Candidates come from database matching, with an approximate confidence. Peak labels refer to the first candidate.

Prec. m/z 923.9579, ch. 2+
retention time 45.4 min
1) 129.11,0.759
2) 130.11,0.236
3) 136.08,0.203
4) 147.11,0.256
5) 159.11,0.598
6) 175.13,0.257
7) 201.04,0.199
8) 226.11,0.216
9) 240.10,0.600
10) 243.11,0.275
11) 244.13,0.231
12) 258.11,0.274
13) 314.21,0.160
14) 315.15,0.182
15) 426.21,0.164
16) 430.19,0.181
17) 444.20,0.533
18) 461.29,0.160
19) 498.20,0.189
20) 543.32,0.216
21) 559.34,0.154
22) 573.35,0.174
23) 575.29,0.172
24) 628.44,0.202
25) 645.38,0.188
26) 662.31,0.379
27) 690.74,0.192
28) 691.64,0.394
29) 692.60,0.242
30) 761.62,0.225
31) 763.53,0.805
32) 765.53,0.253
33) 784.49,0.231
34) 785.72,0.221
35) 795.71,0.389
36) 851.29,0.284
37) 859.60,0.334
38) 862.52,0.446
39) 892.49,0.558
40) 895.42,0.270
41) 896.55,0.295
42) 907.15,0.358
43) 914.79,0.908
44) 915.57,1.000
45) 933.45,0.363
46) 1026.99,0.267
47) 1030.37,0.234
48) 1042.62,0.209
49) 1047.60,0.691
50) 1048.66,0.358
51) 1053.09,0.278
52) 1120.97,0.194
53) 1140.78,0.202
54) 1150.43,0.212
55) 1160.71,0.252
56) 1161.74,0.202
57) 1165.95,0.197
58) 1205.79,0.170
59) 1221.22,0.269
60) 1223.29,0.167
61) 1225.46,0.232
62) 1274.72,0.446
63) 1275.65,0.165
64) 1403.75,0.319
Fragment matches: y1 +K (147.11), y3 +WQ (461.29), y4 +N (575.29), y5 +S (662.31), y6 +T (763.53), y7 +V (862.52), y8 +A (933.45), y9 +N (1047.60), y10 +L (1160.71), y11 +N (1274.72), y12 +E (1403.75), y13^2 +W (795.71), y14^2 +K (859.60), b2 +EK (258.11), b3 +W (444.20), b4 +E (573.35), y1-H2O (129.11), y5-NH3 (645.38), b2-H2O (240.10), b3-H2O (426.21), b7-H2O (896.55), precursor-H2O^2 (914.79), W immonium (159.11), y9 13C (1048.66), y10 13C (1161.74), y11 13C (1275.65)
Possible peptides:
1. EKWENLNAVTSNWQK - secure, 99%
Mods: none
Formula: C82H123N23O26
Intensity explained: 51%
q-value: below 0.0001
Precursor neutral mass: 1845.901 Da
Order not shown by the fragments: W13-Q14

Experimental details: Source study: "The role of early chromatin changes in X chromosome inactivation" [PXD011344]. Sample source (organism): Mus musculus. The sample: strain: TX1072 female embryonic stem cell line or derived clone; material: embryonic stem cell nuclear extract; extract: anti-FLAG immunoprecipitation, on-bead digest. Proteolysis was carried out with trypsin. The mass spectrometer used was Orbitrap Fusion, with HCD as the fragmentation method. Low-resolution MS/MS; allow 0.5 m/z on fragment masses.